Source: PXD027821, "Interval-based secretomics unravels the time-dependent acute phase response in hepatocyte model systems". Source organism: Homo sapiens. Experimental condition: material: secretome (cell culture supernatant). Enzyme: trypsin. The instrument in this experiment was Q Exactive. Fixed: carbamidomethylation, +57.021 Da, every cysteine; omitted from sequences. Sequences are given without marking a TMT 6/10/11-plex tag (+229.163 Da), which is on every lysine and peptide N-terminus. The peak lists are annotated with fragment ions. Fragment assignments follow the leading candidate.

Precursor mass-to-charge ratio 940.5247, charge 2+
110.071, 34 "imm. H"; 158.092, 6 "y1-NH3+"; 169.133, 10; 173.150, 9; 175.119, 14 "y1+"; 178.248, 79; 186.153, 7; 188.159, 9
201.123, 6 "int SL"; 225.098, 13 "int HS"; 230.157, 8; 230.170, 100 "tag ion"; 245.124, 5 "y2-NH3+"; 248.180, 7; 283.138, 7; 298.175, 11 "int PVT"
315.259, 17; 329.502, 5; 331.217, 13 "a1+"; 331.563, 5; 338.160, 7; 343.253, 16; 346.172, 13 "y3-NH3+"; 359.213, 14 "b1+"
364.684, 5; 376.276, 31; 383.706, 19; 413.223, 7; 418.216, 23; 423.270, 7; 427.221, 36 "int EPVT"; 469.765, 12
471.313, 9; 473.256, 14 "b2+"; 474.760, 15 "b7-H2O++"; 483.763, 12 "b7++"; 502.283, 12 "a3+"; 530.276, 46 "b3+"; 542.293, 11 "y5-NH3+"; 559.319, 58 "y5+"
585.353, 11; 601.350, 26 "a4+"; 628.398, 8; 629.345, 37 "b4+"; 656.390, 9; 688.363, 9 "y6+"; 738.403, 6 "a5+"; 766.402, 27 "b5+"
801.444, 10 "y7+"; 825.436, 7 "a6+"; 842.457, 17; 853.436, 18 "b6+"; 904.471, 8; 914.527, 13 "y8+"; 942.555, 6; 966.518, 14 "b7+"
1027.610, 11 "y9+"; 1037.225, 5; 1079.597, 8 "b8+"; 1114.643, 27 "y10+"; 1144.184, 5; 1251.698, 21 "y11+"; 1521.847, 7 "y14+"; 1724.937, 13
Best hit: ENGVHSLIIEPVTSR (high)
PTMs: only the fixed ones | Calculated mass: 1879.0366 Da | Mass error: -0.9 ppm | Source protein: Palladin (PALLD, Q8WX93) | Observed mass: 1879.035 Da | Residues whose order the peaks leave open: P11-S14